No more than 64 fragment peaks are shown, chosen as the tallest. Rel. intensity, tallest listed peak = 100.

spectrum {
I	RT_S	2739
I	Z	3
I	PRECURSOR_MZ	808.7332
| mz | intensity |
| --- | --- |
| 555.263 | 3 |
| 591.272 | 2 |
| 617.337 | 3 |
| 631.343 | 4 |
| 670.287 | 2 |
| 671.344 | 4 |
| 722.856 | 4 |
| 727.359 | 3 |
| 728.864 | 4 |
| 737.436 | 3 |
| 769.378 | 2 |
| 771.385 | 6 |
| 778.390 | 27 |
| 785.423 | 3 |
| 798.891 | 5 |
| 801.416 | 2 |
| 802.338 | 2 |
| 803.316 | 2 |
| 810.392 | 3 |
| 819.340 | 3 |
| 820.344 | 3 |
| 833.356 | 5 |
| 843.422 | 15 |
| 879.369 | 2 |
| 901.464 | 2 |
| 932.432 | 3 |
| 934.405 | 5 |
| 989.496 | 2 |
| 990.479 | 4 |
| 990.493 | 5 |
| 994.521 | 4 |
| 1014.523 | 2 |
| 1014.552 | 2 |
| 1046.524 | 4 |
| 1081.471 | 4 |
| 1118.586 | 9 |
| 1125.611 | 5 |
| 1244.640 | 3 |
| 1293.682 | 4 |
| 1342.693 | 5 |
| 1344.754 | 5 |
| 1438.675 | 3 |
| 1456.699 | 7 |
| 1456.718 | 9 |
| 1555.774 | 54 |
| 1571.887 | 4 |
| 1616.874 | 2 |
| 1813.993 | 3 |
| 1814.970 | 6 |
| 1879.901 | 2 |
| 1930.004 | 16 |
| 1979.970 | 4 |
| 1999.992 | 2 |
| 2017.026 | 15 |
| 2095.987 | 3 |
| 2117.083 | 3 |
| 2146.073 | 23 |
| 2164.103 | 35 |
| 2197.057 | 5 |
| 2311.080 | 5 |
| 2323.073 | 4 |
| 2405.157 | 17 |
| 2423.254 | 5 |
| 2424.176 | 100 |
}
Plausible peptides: {"LNTDTEKVITEVFTYDHENR": "90%"}
Formula: C105H162N28O38
Calculated monoisotopic mass: 2423.1605 Da
Precursor mass error: +7.1 ppm
Share of listed intensity explained: 28%
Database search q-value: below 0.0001
Precursor neutral mass: 2423.178 Da
Stretches of unproven order: D4-T5, E6-V8, T10-E11, H17-R20
Marked peaks: 555.263 [y4] | 670.287 [y5] | 833.356 [y6] | 901.464 [b8] | 934.405 [y7] | 1014.552 [b9] | 1081.471 [y8] | 1244.640 [b11] | 1879.901 [y15] | 2095.987 [y17] | 2197.057 [y18] | 2311.080 [y19] | 2424.176 [parent]

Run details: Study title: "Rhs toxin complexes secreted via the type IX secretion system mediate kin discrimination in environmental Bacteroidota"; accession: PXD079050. The sample was taken from Chryseobacterium nematophagum. Digestion protease: trypsin. MS instrument: timsTOF HT.